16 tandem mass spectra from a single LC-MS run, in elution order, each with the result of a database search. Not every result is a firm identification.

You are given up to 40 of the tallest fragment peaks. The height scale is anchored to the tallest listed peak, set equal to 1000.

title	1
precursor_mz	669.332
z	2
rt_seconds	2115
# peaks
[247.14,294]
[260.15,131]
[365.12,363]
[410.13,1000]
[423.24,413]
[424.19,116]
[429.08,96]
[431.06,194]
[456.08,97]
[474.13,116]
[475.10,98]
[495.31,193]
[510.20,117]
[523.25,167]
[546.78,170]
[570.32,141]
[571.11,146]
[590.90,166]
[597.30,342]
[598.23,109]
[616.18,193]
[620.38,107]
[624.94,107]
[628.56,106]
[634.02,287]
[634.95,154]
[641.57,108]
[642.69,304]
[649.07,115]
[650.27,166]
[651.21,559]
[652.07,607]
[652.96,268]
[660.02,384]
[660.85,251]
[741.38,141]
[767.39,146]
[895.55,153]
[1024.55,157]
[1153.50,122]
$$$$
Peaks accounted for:
510.20 → y(4)
597.30 → y(5) +S
767.39 → y(7) +VA
895.55 → y(8) +Q
1024.55 → y(9) +E
1153.50 → y(10) +E
741.38 → b(7)
650.27 → y(6)-18
660.02 → precursor-18(2+)
598.23 → y(5) M+1
Hits: {"LAEEQVASYEAK": 0.99}
Calculated monoisotopic mass: 1336.6511 Da

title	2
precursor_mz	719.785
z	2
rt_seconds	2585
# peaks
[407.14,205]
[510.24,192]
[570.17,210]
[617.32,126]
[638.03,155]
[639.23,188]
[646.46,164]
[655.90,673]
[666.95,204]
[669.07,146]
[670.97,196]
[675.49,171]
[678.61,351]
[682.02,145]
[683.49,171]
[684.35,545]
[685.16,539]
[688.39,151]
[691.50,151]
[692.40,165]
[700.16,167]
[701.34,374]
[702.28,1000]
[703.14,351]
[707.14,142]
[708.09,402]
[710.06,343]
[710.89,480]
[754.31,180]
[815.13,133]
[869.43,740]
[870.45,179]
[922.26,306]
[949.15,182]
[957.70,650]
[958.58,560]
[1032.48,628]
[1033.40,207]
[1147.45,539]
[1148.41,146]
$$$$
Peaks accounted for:
510.24 → y(4)
639.23 → y(5) +E
754.31 → y(6) +D
869.43 → y(7) +D
1032.48 → y(8) +Y
1147.45 → y(9) +D
655.90 → y(10)(2+) +Y
684.35 → y(11)(2+) +G
407.14 → b(4)
570.17 → b(5) +Y
710.89 → precursor-18(2+)
870.45 → y(7) M+1
1033.40 → y(8) M+1
1148.41 → y(9) M+1
Hits: {"AGYDYDDETFDK": 0.99}
Calculated monoisotopic mass: 1437.5572 Da

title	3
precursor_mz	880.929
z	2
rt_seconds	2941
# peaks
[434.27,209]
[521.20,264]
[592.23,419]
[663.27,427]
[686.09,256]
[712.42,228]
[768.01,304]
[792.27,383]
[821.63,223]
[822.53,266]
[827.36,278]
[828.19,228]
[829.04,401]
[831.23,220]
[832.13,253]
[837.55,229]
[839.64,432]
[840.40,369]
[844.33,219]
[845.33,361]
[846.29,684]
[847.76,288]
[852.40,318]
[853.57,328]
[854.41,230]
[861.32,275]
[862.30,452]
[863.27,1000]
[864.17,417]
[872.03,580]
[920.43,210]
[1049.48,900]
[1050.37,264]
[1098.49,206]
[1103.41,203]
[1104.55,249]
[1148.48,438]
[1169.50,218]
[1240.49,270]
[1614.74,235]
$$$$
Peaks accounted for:
434.27 → y(4)
521.20 → y(5) +S
592.23 → y(6) +A
663.27 → y(7) +A
792.27 → y(8) +E
920.43 → y(9) +Q
1049.48 → y(10) +E
1148.48 → y(11) +V
768.01 → y(14)(2+) +EEQ
712.42 → b(6)
1098.49 → b(9) +EQE
1169.50 → b(10) +A
1240.49 → b(11) +A
1614.74 → b(15)
872.03 → precursor-18(2+)
1050.37 → y(10) M+1
Hits: {"LLEEQVEQEAASSAEK": 0.99}
Calculated monoisotopic mass: 1759.8476 Da

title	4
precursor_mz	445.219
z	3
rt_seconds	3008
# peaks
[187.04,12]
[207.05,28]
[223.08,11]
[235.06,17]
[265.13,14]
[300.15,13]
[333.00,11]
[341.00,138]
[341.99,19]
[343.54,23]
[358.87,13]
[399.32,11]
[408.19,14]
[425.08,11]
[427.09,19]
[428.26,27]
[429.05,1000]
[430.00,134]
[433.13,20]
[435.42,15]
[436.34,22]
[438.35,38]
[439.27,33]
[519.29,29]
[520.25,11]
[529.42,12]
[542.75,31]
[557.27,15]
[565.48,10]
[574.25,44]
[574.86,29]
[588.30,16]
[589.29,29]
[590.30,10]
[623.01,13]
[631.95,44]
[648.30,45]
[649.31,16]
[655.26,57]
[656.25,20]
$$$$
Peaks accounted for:
519.29 → y(3) +WWK
648.30 → y(4) +E
574.25 → y(8)(2+)
631.95 → y(9)(2+) +D
520.25 → y(3) M+1
649.31 → y(4) M+1
Hits: {"ADKELEEWWK": 0.90}
Calculated monoisotopic mass: 1332.6350 Da

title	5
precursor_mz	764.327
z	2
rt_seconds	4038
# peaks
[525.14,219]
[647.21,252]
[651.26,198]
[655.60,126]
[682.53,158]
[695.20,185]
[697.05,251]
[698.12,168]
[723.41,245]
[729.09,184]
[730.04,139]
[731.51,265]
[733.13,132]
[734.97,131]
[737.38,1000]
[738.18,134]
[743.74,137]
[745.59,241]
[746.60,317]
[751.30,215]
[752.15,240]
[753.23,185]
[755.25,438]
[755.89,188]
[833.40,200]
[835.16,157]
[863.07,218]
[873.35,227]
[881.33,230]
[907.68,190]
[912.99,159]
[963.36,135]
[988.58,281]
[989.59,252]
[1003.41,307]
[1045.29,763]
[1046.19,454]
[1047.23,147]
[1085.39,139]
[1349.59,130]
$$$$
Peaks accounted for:
525.14 → y(4)
695.20 → y(6) +AV
881.33 → y(8) +GE
1085.39 → y(10) +GF
647.21 → b(6)
833.40 → b(8) +GE
1003.41 → b(10) +AV
1349.59 → b(13) +EGC(+57.02)
755.25 → precursor-18(2+)
Hits: {"LSELGFGEAVEGC(+57.02)C(+57.02)": 0.90}
Calculated monoisotopic mass: 1526.6381 Da

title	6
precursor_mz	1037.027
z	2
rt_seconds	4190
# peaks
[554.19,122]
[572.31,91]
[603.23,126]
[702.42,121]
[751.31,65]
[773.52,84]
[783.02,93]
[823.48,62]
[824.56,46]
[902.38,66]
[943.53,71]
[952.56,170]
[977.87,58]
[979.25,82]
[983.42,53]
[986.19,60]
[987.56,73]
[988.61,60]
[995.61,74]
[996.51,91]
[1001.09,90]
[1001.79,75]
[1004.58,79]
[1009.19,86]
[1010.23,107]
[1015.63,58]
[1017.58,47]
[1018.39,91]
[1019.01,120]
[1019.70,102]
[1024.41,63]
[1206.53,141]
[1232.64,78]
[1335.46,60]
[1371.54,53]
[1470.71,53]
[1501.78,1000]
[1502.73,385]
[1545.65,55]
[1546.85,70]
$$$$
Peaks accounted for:
603.23 → y(4)
702.42 → y(5) +V
902.38 → y(7) +TV
1232.64 → y(10) +ENS
1501.78 → y(13) +PAT
751.31 → y(13)(2+)
572.31 → b(5)
1371.54 → b(13)
1470.71 → b(14) +V
554.19 → b(5)-18
823.48 → b(8)-18
952.56 → b(9)-18
1502.73 → y(13) M+1
Hits: {"ETVEIPATENSTVVWELR": 0.90}
Calculated monoisotopic mass: 2072.0426 Da

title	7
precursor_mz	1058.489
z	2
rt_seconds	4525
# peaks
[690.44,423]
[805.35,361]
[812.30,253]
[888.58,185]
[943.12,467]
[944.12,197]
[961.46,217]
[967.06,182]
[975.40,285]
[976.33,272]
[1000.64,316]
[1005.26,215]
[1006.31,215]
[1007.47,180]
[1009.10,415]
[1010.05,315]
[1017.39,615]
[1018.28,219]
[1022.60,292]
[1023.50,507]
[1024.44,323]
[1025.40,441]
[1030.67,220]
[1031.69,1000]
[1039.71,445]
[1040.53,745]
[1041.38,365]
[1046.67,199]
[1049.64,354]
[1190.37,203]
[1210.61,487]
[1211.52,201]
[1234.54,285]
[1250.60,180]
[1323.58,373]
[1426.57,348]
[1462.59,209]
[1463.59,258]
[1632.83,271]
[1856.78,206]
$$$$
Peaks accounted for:
690.44 → y(6)
805.35 → y(7) +D
1210.61 → y(10) +C(+57.02)NM
1323.58 → y(11) +L
1426.57 → b(12)
1856.78 → b(16)
1049.64 → precursor-18(2+)
1211.52 → y(10) M+1
Hits: {"GLENTDYLC(+57.02)NMDPYAVLK": 0.90}
Calculated monoisotopic mass: 2114.9653 Da

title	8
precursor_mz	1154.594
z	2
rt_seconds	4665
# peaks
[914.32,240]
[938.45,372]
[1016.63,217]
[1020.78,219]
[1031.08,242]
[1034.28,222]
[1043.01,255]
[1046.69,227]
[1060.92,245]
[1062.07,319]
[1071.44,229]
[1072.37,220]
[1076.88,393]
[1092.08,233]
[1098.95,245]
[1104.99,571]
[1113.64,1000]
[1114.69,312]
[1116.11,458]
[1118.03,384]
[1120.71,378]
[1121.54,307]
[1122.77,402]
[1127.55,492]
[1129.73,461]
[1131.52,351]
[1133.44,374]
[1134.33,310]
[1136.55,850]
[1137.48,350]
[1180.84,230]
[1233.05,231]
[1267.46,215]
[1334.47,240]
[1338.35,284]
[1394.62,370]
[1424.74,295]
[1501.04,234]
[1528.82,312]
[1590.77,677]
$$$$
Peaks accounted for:
1034.28 → y(10)
1394.62 → y(14)
1590.77 → y(16) +PV
914.32 → b(8)
1016.63 → y(10)-18
Hits: {"FTLQVEPVSDGTSSPITGLGFR": 0.60, "anything else": 0.40}

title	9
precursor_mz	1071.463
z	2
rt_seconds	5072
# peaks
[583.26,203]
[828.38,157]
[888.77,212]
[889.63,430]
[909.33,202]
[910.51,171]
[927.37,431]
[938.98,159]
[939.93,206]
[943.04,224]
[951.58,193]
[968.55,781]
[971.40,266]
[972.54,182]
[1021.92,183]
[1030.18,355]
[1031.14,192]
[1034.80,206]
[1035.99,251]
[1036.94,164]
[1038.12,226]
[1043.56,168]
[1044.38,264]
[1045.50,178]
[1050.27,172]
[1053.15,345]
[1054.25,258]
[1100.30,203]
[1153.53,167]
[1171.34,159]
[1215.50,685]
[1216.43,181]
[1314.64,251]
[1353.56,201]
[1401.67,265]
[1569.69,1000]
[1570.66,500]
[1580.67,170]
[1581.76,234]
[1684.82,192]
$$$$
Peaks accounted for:
583.26 → y(4)
971.40 → y(7) +SWD
1215.50 → y(9) +DE
1314.64 → y(10) +V
1401.67 → y(11) +S
1569.69 → y(13) +PA
1684.82 → y(14) +D
943.04 → y(16)(2+) +EA
1035.99 → y(17)(2+) +W
828.38 → b(8)
927.37 → b(9) +V
1171.34 → b(11) +DE
909.33 → b(9)-18
1153.53 → b(11)-18
972.54 → y(7) M+1
1216.43 → y(9) M+1
1570.66 → y(13) M+1
Hits: {"AWEADPASVDESWDNFFR": 0.99}
Calculated monoisotopic mass: 2140.9126 Da

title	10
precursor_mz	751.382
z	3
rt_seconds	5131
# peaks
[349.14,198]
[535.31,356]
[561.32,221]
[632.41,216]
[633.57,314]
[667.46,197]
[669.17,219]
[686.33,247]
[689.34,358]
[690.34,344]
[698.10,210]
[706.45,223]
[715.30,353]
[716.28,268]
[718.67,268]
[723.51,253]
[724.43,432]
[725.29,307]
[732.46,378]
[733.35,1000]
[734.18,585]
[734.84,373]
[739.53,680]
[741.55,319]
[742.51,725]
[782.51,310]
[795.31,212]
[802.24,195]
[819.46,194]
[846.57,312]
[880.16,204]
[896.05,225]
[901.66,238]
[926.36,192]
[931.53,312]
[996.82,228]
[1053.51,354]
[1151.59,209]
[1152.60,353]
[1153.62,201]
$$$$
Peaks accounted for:
632.41 → y(6)
733.35 → y(7) +T
782.51 → y(15)(2+)
846.57 → y(16)(2+) +Q
349.14 → b(3) +SNF
689.34 → b(6) +LVQ
996.82 → b(19)(2+)
1053.51 → b(20)(2+) +I
931.53 → b(18)-18(2+)
561.32 → b(5) or y(11)(2+)
667.46 → b(12)(2+) or y(13)-18(2+)
896.05 → y(17)(2+) or b(17)-18(2+)
901.66 → b(8) or y(9)-18
734.18 → y(7) M+1
Hits: {"SNFLVQVLDDSDDATTSALIK": 0.90}
Calculated monoisotopic mass: 2251.1220 Da

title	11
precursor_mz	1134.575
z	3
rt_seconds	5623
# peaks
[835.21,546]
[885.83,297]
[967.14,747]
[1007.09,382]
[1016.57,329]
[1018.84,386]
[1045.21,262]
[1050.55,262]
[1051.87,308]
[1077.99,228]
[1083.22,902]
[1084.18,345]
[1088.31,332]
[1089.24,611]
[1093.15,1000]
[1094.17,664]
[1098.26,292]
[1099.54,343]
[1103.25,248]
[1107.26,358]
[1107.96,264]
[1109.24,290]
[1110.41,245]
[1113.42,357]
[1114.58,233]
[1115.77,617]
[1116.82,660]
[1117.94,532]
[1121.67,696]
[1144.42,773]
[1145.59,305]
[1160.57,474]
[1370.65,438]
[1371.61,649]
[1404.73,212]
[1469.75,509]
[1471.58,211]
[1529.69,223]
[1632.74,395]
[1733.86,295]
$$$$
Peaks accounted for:
1144.42 → y(9)
1371.61 → y(12) +GAV
835.21 → y(15)(2+) +PTV
885.83 → y(16)(2+) +T
967.14 → y(17)(2+) +Y
1016.57 → y(18)(2+) +V
1121.67 → y(20)(2+) +PI
1160.57 → b(10)
1370.65 → b(12) +PI
1469.75 → b(13) +V
1632.74 → b(14) +Y
1733.86 → b(15) +T
1529.69 → y(27)-18(2+)
1007.09 → b(18)-18(2+)
1145.59 → y(9) M+1
Hits: {"VLIDNIEEYAPIVYTPTVGAVC(+57.02)QNYSGLFR": 0.90}
Calculated monoisotopic mass: 3400.7013 Da

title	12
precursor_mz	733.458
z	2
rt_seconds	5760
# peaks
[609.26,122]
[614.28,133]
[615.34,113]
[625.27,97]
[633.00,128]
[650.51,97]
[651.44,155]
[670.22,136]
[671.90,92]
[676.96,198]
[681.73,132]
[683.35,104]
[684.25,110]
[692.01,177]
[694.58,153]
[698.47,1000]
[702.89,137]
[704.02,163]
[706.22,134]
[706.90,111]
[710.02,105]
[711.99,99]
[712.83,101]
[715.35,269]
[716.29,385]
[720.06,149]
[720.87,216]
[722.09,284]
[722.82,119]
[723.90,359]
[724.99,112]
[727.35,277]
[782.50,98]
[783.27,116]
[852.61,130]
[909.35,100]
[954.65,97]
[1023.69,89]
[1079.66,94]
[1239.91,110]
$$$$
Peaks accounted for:
614.28 → y(5)
727.35 → y(6) +L
954.65 → y(8) +NI
676.96 → y(12)(2+)
852.61 → b(8)
1079.66 → b(10) +NI
609.26 → b(6)-17
Hits: {"ILGLDNILNIVIR": 0.99}
Calculated monoisotopic mass: 1464.9028 Da

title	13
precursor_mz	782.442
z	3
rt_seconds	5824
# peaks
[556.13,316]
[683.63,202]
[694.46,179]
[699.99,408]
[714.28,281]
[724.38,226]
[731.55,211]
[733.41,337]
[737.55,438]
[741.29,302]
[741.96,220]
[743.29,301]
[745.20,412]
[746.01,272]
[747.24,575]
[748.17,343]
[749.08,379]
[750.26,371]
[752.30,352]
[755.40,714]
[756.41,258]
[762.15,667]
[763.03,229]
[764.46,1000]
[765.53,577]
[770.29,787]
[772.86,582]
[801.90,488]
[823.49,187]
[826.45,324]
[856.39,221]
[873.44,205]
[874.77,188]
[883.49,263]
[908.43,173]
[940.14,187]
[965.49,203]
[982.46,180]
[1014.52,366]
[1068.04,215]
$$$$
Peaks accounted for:
743.29 → y(6)
856.39 → y(7) +L
762.15 → y(13)(2+)
826.45 → y(14)(2+) +E
694.46 → b(7)
823.49 → b(8) +E
801.90 → b(15)(2+)
965.49 → b(17)(2+) +YY
1014.52 → b(18)(2+) +V
874.77 → b(16)-18(2+) or y(15)-17(2+)
Hits: {"ILGLALLEPVLDQNLYYVGNK": 0.60, "anything else": 0.40}

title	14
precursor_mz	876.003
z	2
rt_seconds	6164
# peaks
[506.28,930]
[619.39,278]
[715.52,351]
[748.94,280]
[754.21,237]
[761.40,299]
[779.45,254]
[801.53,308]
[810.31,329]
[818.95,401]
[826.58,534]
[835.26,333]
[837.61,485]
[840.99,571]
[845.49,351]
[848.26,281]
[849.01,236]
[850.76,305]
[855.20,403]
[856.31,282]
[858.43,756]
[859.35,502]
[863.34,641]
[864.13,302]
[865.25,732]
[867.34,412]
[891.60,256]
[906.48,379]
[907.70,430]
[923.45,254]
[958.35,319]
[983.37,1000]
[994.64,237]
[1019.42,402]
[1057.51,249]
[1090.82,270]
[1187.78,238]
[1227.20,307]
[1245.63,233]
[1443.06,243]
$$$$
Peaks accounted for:
506.28 → y(4)
619.39 → y(5) +L
906.48 → y(8) +SSI
715.52 → y(13)(2+)
845.49 → b(8)
1245.63 → b(12)
1019.42 → b(10) or y(9)
867.34 → precursor-18(2+)
Hits: {"SFSPLSLLSSILPVYK": 0.90}
Calculated monoisotopic mass: 1749.9917 Da

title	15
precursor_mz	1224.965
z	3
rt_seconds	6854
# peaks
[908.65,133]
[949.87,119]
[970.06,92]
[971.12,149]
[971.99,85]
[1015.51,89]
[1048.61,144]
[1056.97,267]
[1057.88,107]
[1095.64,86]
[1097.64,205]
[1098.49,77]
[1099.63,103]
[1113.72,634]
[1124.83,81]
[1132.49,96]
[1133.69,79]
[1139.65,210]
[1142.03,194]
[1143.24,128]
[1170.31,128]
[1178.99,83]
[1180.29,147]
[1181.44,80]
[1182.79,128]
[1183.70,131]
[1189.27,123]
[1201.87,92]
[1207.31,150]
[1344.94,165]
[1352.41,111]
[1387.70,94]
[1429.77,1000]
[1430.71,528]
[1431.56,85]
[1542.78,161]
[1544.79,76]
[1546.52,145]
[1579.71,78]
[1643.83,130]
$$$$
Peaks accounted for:
1429.77 → y(13)
1542.78 → y(14) +I
1643.83 → y(15) +T
1099.63 → y(20)(2+)
1178.99 → y(22)(2+) +AS
908.65 → b(17)(2+)
1015.51 → b(19)(2+) +DV
1579.71 → b(29)(2+)
1056.97 → b(20)-18(2+)
1113.72 → b(21)-18(2+)
1430.71 → y(13) M+1
Hits: {"ESSQLSEIDDNVASQVLDVTIPLNFLVTEAGQLK": 0.60, "anything else": 0.40}

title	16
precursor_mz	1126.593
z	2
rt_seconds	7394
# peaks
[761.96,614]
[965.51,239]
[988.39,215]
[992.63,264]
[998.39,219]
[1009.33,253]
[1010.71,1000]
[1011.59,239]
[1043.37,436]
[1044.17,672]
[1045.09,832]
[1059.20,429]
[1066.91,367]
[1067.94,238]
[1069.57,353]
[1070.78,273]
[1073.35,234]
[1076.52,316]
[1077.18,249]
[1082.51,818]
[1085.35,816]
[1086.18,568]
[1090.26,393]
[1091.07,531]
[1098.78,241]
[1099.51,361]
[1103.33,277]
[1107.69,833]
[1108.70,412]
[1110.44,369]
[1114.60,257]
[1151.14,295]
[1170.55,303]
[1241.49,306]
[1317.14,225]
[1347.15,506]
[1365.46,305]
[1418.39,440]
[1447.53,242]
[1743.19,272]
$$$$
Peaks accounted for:
998.39 → y(8)
1069.57 → y(9) +A
1170.55 → y(10) +T
1241.49 → y(11) +A
1082.51 → b(12)
Hits: {"IAQDAITGGAIATAVEFINYLT": 0.60, "anything else": 0.40}

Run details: Peptides were generated by digestion with trypsin. The method of fragmentation was CID. MS2 resolution: low (0.5 m/z tolerance).